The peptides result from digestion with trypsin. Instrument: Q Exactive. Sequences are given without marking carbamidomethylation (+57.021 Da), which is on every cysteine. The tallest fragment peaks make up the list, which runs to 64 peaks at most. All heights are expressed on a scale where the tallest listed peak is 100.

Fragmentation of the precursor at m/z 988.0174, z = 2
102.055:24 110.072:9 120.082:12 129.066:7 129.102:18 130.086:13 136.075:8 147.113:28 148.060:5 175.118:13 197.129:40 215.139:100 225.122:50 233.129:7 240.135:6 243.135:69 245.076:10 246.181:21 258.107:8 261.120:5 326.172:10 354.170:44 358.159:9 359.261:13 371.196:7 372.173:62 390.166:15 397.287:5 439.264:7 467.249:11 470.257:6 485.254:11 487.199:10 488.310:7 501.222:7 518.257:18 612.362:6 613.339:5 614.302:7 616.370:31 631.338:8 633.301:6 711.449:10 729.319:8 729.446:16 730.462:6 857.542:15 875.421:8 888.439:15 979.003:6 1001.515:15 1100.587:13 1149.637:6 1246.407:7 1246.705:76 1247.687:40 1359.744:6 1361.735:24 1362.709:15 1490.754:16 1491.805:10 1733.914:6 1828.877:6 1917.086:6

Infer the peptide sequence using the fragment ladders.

Precursor neutral mass is 1974.020 Da (m/z 988.0174, charge state 2+).

The y series is read from the C-terminus and starts from water plus a proton (19.018):
y1 147.113: +128.095 = K
y2 246.181: +99.068 = V
y3 359.261: +113.080 = L/I
y4 488.310: +129.049 = E
y(n) 616.370: +128.060 = a gap (could be Q, or A + G, in either order)
y(n) 729.446: +113.076 = L/I
y(n) 857.542: +128.096 = K
y(n) 1149.637: +292.095 = a gap (could be E + Y, in either order)
y(n) 1246.705: +97.068 = P
y(n) 1361.735: +115.030 = D
Step from the last y ion to MH+: 613.29 = a gap (residues unknown)

b series (read from the N-terminus; start 1.007, a proton):
b2 243.135: +242.128 = a gap (could be E + L/I, or K + N, in either order)
b3 372.173: +129.038 = E
b4 485.254: +113.081 = L/I
b5 614.302: +129.048 = E
b6 729.319: +115.017 = D

Partial sequence: <242.128>ELEDP<292.095>KL<128.060>ELVK. L is written for L/I.

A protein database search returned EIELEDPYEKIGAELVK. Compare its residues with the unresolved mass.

EI weighs 242.127, for the gap of 242.128.
YE weighs 292.106, for the gap of 292.095.
GA weighs 128.059, for the gap of 128.060.
The whole peptide comes to 1974.020 Da, against 1974.020 measured.

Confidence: 0.99
Ions assigned:
mz,ion
147.113,y1
246.181,y2
359.261,y3
488.310,y4
616.370,y6
729.446,y7
857.542,y8
1149.637,y10
1246.705,y11
1361.735,y12
1490.754,y13
243.135,b2
372.173,b3
485.254,b4
614.302,b5
729.319,b6
129.102,y1-18
130.086,y1-17
711.449,y7-18
225.122,b2-18
354.170,b3-18
467.249,b4-18
102.055,a1
215.139,a2
979.003,parent-18^2
129.066,int GA
233.129,int PY-28
245.076,int ED
258.107,int GAE
261.120,int PY
358.159,int LED
390.166,int PYE
487.199,int ELED
518.257,int PYEK
136.075,imm. Y